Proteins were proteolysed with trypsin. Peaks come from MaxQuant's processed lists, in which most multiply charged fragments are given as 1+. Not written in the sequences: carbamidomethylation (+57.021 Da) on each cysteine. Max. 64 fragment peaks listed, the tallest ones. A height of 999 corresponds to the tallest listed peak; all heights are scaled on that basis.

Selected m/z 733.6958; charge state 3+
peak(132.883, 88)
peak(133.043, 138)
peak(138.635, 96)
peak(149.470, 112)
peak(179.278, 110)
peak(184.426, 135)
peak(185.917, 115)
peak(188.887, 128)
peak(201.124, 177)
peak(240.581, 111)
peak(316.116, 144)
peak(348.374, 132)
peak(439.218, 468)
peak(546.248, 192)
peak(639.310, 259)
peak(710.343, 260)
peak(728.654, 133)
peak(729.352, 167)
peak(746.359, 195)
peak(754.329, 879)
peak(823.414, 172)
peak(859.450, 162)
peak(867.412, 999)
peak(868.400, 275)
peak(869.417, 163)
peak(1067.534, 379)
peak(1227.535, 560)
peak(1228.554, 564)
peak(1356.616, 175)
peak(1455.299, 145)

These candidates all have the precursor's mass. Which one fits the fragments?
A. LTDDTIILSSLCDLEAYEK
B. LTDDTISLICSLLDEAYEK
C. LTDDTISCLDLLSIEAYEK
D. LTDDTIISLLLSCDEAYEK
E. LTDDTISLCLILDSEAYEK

The peptide is LTDDTISLICSLLDEAYEK (B). The b and y ion matches total 5 for A, 9 for B, 4 for C, 6 for D and 6 for E.

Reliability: 99%
Ion assignments: 439.218 (y3), 639.310 (y5), 754.329 (y6), 867.412 (y7), 1067.534 (y9), 1227.535 (y10), 546.248 (b5), 746.359 (b7), 859.450 (b8), 869.417 (y15-NH3 2+), 201.124 (internal IS), 316.116 (internal DEA), 133.043 (imm. C(cam))